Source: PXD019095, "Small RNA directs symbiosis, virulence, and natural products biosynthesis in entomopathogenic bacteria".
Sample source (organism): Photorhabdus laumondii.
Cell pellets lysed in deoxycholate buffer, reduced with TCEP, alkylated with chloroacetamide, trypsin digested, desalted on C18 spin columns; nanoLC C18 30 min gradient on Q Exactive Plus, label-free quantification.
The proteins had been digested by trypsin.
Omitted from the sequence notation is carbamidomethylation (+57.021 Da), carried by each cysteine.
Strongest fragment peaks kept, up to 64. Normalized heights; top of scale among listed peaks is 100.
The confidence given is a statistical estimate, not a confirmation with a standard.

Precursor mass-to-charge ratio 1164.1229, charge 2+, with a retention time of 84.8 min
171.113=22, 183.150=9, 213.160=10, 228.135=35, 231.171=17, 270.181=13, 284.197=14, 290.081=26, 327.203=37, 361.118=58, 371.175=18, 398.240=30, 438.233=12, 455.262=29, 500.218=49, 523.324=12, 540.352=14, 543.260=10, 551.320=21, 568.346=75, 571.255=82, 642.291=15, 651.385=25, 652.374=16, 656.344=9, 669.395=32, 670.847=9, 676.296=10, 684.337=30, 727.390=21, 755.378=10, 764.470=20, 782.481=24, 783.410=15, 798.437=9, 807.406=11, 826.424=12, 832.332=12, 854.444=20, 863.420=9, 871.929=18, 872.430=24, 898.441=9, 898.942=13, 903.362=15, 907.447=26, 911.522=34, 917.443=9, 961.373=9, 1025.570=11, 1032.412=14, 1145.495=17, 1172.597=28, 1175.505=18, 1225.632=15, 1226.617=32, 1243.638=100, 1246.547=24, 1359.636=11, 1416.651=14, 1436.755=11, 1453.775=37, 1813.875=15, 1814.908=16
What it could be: {"INVAGLTLENM[+15.9949]APLCEAIVAVL": "99%"}
Chemical formula: C102H175N25O32S2
Bonds covered: 14 of 21
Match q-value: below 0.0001
Order not fixed by the main ion series: I1-N2, P13-L14, C15-A17, I18-A20, V21-L22
Identified fragments:
* 171.11 = VA internal
* 213.16 = y2-18
* 228.14 = b2
* 231.17 = y2
* 270.18 = VAV internal
* 284.20 = y3-18
* 290.08 = CE internal
* 327.20 = b3
* 361.12 = CEA internal
* 371.18 = PLC internal
* 398.24 = b4
* 438.23 = b5-17
* 455.26 = b5
* 500.22 = PLCE internal
* 540.35 = a6
* 551.32 = b6-17
* 568.35 = b6
* 571.26 = PLCEA internal
* 651.39 = b7-18
* 652.37 = b7-17
* 669.40 = b7
* 684.34 = PLCEAI internal
* 764.47 = b8-18
* 782.48 = b8
* 911.52 = b9
* 1025.57 = b10
* 1172.60 = b11
* 1225.63 = b12-18
* 1226.62 = b12-17
* 1243.64 = b12
* 1436.76 = b14-17
* 1453.78 = b14
* 1813.88 = b17
* 1814.91 = b17+i